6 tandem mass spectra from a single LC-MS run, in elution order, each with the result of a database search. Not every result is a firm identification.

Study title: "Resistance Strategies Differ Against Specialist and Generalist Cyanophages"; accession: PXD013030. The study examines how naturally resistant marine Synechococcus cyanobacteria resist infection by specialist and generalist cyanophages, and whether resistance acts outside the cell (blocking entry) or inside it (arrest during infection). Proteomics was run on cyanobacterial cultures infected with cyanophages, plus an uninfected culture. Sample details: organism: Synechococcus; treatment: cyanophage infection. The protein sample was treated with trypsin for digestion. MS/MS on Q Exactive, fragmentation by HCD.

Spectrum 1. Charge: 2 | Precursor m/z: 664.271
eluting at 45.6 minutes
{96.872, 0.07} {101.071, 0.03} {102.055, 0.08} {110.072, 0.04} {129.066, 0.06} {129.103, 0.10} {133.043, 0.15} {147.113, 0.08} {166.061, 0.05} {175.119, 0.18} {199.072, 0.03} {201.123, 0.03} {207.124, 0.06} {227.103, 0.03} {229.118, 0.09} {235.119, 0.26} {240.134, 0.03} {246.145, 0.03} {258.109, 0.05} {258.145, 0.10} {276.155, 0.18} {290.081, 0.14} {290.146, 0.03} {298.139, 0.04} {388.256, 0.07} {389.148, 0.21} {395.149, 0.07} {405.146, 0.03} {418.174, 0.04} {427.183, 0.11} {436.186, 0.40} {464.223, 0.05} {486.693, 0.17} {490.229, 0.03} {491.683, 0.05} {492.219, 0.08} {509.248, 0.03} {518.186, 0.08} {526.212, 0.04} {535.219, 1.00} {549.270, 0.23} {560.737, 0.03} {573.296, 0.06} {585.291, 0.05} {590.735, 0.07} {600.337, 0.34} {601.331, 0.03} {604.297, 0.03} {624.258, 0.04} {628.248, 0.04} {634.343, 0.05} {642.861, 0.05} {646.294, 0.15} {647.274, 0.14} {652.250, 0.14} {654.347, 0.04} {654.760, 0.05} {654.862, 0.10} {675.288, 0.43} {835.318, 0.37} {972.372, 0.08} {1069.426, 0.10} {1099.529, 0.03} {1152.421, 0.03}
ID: AGEPHC(cam)PQC(cam)DR selected as M+1, very strong
Explained intensity: 53%
Cleavages seen: 8 of 10
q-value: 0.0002
Assigned peaks:
{96.872, 0.07}[unknown] {101.071, 0.03}[a2] {102.055, 0.08}[Imm-E] {110.072, 0.04}[Imm-H] {129.066, 0.06}[b2] {129.103, 0.10}[unknown] {133.043, 0.15}[Imm-C(cam)] {147.113, 0.08}[unknown] {166.061, 0.05}[unknown] {175.119, 0.18}[y1] {199.072, 0.03}[unknown] {201.123, 0.03}[unknown] {207.124, 0.06}[int. PH-CO] {227.103, 0.03}[int. EP] {229.118, 0.09}[unknown] {235.119, 0.26}[int. PH] {240.134, 0.03}[unknown] {246.145, 0.03}[unknown] {258.109, 0.05}[b3] {258.145, 0.10}[unknown] {276.155, 0.18}[unknown] {290.081, 0.14}[unknown] {290.146, 0.03}[y2] {298.139, 0.04}[unknown] {388.256, 0.07}[unknown] {389.148, 0.21}[unknown] {395.149, 0.07}[int. PHC(cam)] {405.146, 0.03}[unknown] {418.174, 0.04}[unknown] {427.183, 0.11}[unknown] {436.186, 0.40}[unknown] {464.223, 0.05}[a5] {486.693, 0.17}[y7(2+)] {490.229, 0.03}[unknown] {491.683, 0.05}[unknown] {492.219, 0.08}[b5] {509.248, 0.03}[unknown] {518.186, 0.08}[unknown] {526.212, 0.04}[y8-H2O(2+)] {535.219, 1.00}[y8(2+)] {549.270, 0.23}[unknown] {560.737, 0.03}[unknown] {573.296, 0.06}[unknown] {585.291, 0.05}[unknown] {590.735, 0.07}[y9-H2O(2+)] {600.337, 0.34}[unknown] {601.331, 0.03}[unknown] {604.297, 0.03}[unknown] {624.258, 0.04}[a6] {628.248, 0.04}[y10(2+)] {634.343, 0.05}[unknown] {642.861, 0.05}[unknown] {646.294, 0.15}[unknown] {647.274, 0.14}[unknown] {652.250, 0.14}[b6] {654.347, 0.04}[unknown] {654.760, 0.05}[precursor-H2O(2+)] {654.862, 0.10}[unknown] {675.288, 0.43}[y5] {835.318, 0.37}[y6] {972.372, 0.08}[y7] {1069.426, 0.10}[y8] {1099.529, 0.03}[unknown] {1152.421, 0.03}[b10]

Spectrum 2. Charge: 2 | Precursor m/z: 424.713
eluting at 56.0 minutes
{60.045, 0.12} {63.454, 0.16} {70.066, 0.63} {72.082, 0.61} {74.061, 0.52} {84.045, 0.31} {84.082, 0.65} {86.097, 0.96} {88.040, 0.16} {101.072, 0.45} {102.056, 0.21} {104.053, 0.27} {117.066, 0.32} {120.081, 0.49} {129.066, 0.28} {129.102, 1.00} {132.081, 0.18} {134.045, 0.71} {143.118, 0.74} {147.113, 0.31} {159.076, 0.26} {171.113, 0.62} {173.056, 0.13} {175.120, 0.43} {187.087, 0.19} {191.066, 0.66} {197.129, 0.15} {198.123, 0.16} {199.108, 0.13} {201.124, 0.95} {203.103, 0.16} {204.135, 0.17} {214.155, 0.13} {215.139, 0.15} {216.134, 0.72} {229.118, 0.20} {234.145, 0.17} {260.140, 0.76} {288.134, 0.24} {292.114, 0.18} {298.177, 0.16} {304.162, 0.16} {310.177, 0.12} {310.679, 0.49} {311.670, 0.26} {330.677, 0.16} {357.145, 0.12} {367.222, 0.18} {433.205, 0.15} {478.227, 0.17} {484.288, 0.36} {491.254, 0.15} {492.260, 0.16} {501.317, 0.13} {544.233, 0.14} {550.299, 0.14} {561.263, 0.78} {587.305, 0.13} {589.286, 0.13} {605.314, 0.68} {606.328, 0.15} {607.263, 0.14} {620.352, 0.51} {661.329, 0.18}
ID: KMPVTTGD, very weak
Assigned peaks:
{60.045, 0.12}[unknown] {63.454, 0.16}[unknown] {70.066, 0.63}[Imm-P] {72.082, 0.61}[Imm-V] {74.061, 0.52}[Imm-T] {84.045, 0.31}[unknown] {84.082, 0.65}[Imm-K-NH3] {86.097, 0.96}[unknown] {88.040, 0.16}[Imm-D] {101.072, 0.45}[unknown] {102.056, 0.21}[unknown] {104.053, 0.27}[Imm-M] {117.066, 0.32}[unknown] {120.081, 0.49}[unknown] {129.066, 0.28}[unknown] {129.102, 1.00}[unknown] {132.081, 0.18}[unknown] {134.045, 0.71}[y1] {143.118, 0.74}[unknown] {147.113, 0.31}[unknown] {159.076, 0.26}[unknown] {171.113, 0.62}[unknown] {173.056, 0.13}[y2-H2O] {175.120, 0.43}[unknown] {187.087, 0.19}[unknown] {191.066, 0.66}[y2] {197.129, 0.15}[unknown] {198.123, 0.16}[unknown] {199.108, 0.13}[unknown] {201.124, 0.95}[unknown] {203.103, 0.16}[unknown] {204.135, 0.17}[unknown] {214.155, 0.13}[unknown] {215.139, 0.15}[unknown] {216.134, 0.72}[unknown] {229.118, 0.20}[unknown] {234.145, 0.17}[unknown] {260.140, 0.76}[b2] {288.134, 0.24}[unknown] {292.114, 0.18}[y3] {298.177, 0.16}[unknown] {304.162, 0.16}[unknown] {310.177, 0.12}[unknown] {310.679, 0.49}[unknown] {311.670, 0.26}[unknown] {330.677, 0.16}[unknown] {357.145, 0.12}[unknown] {367.222, 0.18}[unknown] {433.205, 0.15}[unknown] {478.227, 0.17}[unknown] {484.288, 0.36}[unknown] {491.254, 0.15}[unknown] {492.260, 0.16}[unknown] {501.317, 0.13}[unknown] {544.233, 0.14}[unknown] {550.299, 0.14}[unknown] {561.263, 0.78}[unknown] {587.305, 0.13}[unknown] {589.286, 0.13}[y6] {605.314, 0.68}[unknown] {606.328, 0.15}[unknown] {607.263, 0.14}[unknown] {620.352, 0.51}[unknown] {661.329, 0.18}[unknown]

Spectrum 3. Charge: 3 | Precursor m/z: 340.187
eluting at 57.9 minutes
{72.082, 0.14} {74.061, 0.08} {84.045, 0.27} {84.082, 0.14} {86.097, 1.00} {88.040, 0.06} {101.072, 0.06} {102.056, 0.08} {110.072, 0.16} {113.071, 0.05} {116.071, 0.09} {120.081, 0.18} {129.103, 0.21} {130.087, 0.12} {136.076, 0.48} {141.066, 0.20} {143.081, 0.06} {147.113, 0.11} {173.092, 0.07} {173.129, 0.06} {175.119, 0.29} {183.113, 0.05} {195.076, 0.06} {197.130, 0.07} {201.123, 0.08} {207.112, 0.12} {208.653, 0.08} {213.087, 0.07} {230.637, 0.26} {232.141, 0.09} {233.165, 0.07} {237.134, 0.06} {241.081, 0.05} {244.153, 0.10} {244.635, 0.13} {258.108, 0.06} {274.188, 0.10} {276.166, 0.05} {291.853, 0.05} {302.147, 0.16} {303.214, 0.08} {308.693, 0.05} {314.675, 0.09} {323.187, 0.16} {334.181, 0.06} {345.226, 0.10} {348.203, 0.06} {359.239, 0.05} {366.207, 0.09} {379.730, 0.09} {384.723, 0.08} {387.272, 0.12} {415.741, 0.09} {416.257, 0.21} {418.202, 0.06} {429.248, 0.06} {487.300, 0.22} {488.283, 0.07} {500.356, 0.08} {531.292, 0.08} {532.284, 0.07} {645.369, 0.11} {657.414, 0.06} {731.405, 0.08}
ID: no confident match

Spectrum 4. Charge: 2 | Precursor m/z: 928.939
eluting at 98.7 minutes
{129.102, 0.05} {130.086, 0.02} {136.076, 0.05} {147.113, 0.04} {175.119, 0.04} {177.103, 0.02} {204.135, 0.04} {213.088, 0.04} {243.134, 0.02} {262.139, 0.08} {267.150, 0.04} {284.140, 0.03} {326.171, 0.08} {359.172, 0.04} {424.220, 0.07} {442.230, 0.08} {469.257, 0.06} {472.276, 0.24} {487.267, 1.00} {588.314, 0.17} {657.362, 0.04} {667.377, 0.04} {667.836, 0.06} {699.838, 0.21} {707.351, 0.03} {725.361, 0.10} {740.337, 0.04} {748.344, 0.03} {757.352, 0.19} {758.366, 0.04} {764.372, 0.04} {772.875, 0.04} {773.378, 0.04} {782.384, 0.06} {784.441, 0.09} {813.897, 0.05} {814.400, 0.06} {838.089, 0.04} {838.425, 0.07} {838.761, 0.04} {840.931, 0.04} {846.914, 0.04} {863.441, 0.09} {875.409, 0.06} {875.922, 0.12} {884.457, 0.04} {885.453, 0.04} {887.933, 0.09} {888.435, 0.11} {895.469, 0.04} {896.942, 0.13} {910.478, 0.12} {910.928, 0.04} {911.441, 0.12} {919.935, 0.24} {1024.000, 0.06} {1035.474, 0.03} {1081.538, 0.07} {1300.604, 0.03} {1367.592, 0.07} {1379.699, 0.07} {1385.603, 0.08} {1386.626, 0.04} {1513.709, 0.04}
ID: ETLN(deam)GLM(ox)ADHTGQPLDK, very strong
Explained intensity: 35%
Cleavages seen: 9 of 16
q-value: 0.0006
Assigned peaks:
{129.102, 0.05}[y1-H2O] {130.086, 0.02}[y1-NH3] {136.076, 0.05}[unknown] {147.113, 0.04}[y1] {175.119, 0.04}[unknown] {177.103, 0.02}[unknown] {204.135, 0.04}[unknown] {213.088, 0.04}[b2-H2O] {243.134, 0.02}[unknown] {262.139, 0.08}[y2] {267.150, 0.04}[unknown] {284.140, 0.03}[unknown] {326.171, 0.08}[b3-H2O] {359.172, 0.04}[unknown] {424.220, 0.07}[unknown] {442.230, 0.08}[unknown] {469.257, 0.06}[unknown] {472.276, 0.24}[y4] {487.267, 1.00}[unknown] {588.314, 0.17}[unknown] {657.362, 0.04}[y6] {667.377, 0.04}[unknown] {667.836, 0.06}[y13-CH4SO(2+)] {699.838, 0.21}[y13(2+)] {707.351, 0.03}[unknown] {725.361, 0.10}[unknown] {740.337, 0.04}[unknown] {748.344, 0.03}[y14-H2O(2+)] {757.352, 0.19}[y14(2+)] {758.366, 0.04}[unknown] {764.372, 0.04}[unknown] {772.875, 0.04}[unknown] {773.378, 0.04}[unknown] {782.384, 0.06}[unknown] {784.441, 0.09}[unknown] {813.897, 0.05}[y15(2+)] {814.400, 0.06}[y15(2+) M+1] {838.089, 0.04}[unknown] {838.425, 0.07}[unknown] {838.761, 0.04}[unknown] {840.931, 0.04}[unknown] {846.914, 0.04}[unknown] {863.441, 0.09}[unknown] {875.409, 0.06}[unknown] {875.922, 0.12}[unknown] {884.457, 0.04}[unknown] {885.453, 0.04}[unknown] {887.933, 0.09}[unknown] {888.435, 0.11}[unknown] {895.469, 0.04}[y8] {896.942, 0.13}[precursor-CH4SO(2+)] {910.478, 0.12}[unknown] {910.928, 0.04}[unknown] {911.441, 0.12}[unknown] {919.935, 0.24}[precursor-H2O(2+)] {1024.000, 0.06}[unknown] {1035.474, 0.03}[b10-CH4SO] {1081.538, 0.07}[y10] {1300.604, 0.03}[unknown] {1367.592, 0.07}[b13-H2O] {1379.699, 0.07}[unknown] {1385.603, 0.08}[b13] {1386.626, 0.04}[unknown] {1513.709, 0.04}[y14]

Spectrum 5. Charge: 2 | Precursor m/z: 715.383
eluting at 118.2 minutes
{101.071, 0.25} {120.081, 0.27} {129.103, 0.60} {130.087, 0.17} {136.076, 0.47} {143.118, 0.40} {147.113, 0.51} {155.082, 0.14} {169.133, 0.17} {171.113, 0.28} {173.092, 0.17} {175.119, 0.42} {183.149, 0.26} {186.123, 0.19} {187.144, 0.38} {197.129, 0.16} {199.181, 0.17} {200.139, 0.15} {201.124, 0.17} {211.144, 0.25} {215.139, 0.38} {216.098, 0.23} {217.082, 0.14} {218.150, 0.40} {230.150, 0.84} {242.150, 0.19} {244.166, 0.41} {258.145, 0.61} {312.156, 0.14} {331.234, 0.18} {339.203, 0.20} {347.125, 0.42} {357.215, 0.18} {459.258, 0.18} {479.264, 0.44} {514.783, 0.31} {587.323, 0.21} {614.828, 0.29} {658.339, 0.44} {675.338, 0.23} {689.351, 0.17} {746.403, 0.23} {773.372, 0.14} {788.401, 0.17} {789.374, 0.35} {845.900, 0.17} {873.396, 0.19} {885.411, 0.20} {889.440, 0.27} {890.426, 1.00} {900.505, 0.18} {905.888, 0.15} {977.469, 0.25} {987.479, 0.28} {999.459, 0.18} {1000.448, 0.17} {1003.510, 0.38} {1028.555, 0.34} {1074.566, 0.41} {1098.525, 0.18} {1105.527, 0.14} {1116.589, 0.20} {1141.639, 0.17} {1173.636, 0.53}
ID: LPLQSGC(cam)GADVIAK selected as M+1, very strong
Explained intensity: 23%
Cleavages seen: 8 of 13
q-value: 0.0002
Assigned peaks:
{101.071, 0.25}[Imm-Q] {120.081, 0.27}[unknown] {129.103, 0.60}[y1-H2O] {130.087, 0.17}[y1-NH3] {136.076, 0.47}[unknown] {143.118, 0.40}[unknown] {147.113, 0.51}[y1] {155.082, 0.14}[unknown] {169.133, 0.17}[unknown] {171.113, 0.28}[unknown] {173.092, 0.17}[unknown] {175.119, 0.42}[unknown] {183.149, 0.26}[a2] {186.123, 0.19}[unknown] {187.144, 0.38}[unknown] {197.129, 0.16}[unknown] {199.181, 0.17}[unknown] {200.139, 0.15}[y2-H2O] {201.124, 0.17}[y2-NH3] {211.144, 0.25}[b2] {215.139, 0.38}[unknown] {216.098, 0.23}[unknown] {217.082, 0.14}[unknown] {218.150, 0.40}[y2] {230.150, 0.84}[unknown] {242.150, 0.19}[unknown] {244.166, 0.41}[unknown] {258.145, 0.61}[unknown] {312.156, 0.14}[unknown] {331.234, 0.18}[y3] {339.203, 0.20}[int. PLQ] {347.125, 0.42}[unknown] {357.215, 0.18}[unknown] {459.258, 0.18}[unknown] {479.264, 0.44}[unknown] {514.783, 0.31}[unknown] {587.323, 0.21}[unknown] {614.828, 0.29}[unknown] {658.339, 0.44}[y13(2+)] {675.338, 0.23}[unknown] {689.351, 0.17}[unknown] {746.403, 0.23}[unknown] {773.372, 0.14}[unknown] {788.401, 0.17}[unknown] {789.374, 0.35}[unknown] {845.900, 0.17}[unknown] {873.396, 0.19}[unknown] {885.411, 0.20}[unknown] {889.440, 0.27}[unknown] {890.426, 1.00}[unknown] {900.505, 0.18}[unknown] {905.888, 0.15}[unknown] {977.469, 0.25}[y10] {987.479, 0.28}[unknown] {999.459, 0.18}[b10] {1000.448, 0.17}[unknown] {1003.510, 0.38}[unknown] {1028.555, 0.34}[unknown] {1074.566, 0.41}[unknown] {1098.525, 0.18}[b11] {1105.527, 0.14}[y11] {1116.589, 0.20}[unknown] {1141.639, 0.17}[unknown] {1173.636, 0.53}[unknown]

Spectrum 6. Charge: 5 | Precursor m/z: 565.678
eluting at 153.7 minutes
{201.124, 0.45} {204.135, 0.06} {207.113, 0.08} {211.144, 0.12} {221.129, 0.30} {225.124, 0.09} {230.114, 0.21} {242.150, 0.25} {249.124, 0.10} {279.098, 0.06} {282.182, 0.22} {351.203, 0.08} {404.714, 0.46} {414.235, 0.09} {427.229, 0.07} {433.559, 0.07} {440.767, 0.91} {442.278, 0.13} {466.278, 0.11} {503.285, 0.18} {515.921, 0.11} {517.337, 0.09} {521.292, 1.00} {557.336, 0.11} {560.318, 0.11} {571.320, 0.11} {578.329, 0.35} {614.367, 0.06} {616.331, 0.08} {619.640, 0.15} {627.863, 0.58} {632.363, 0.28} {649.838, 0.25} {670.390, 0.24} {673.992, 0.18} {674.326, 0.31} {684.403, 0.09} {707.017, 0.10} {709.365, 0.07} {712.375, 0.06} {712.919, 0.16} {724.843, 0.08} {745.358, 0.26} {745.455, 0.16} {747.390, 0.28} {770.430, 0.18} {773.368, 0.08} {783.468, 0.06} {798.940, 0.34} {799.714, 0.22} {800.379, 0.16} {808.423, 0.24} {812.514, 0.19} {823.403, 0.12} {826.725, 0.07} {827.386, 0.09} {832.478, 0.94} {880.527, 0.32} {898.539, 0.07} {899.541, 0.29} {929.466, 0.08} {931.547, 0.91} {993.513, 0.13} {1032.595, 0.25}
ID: LQNAYDVYSAERDPAHGLFTSHFGK selected as M+1, strong
Explained intensity: 17%
Cleavages seen: 11 of 24
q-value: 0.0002
Assigned peaks:
{201.124, 0.45}[unknown] {204.135, 0.06}[y2] {207.113, 0.08}[unknown] {211.144, 0.12}[unknown] {221.129, 0.30}[unknown] {225.124, 0.09}[b2-NH3] {230.114, 0.21}[unknown] {242.150, 0.25}[b2] {249.124, 0.10}[unknown] {279.098, 0.06}[unknown] {282.182, 0.22}[unknown] {351.203, 0.08}[y3] {404.714, 0.46}[unknown] {414.235, 0.09}[unknown] {427.229, 0.07}[b4] {433.559, 0.07}[y12(3+)] {440.767, 0.91}[unknown] {442.278, 0.13}[unknown] {466.278, 0.11}[unknown] {503.285, 0.18}[unknown] {515.921, 0.11}[unknown] {517.337, 0.09}[unknown] {521.292, 1.00}[unknown] {557.336, 0.11}[unknown] {560.318, 0.11}[unknown] {571.320, 0.11}[unknown] {578.329, 0.35}[unknown] {614.367, 0.06}[unknown] {616.331, 0.08}[unknown] {619.640, 0.15}[y17(3+)] {627.863, 0.58}[unknown] {632.363, 0.28}[unknown] {649.838, 0.25}[y12(2+)] {670.390, 0.24}[unknown] {673.992, 0.18}[y18(3+)] {674.326, 0.31}[y18(3+) M+1] {684.403, 0.09}[unknown] {707.017, 0.10}[y19(3+)] {709.365, 0.07}[unknown] {712.375, 0.06}[unknown] {712.919, 0.16}[unknown] {724.843, 0.08}[unknown] {745.358, 0.26}[y20(3+)] {745.455, 0.16}[unknown] {747.390, 0.28}[unknown] {770.430, 0.18}[unknown] {773.368, 0.08}[unknown] {783.468, 0.06}[unknown] {798.940, 0.34}[unknown] {799.714, 0.22}[y21(3+)] {800.379, 0.16}[unknown] {808.423, 0.24}[unknown] {812.514, 0.19}[unknown] {823.403, 0.12}[y7] {826.725, 0.07}[unknown] {827.386, 0.09}[unknown] {832.478, 0.94}[unknown] {880.527, 0.32}[unknown] {898.539, 0.07}[unknown] {899.541, 0.29}[unknown] {929.466, 0.08}[unknown] {931.547, 0.91}[unknown] {993.513, 0.13}[y9] {1032.595, 0.25}[unknown]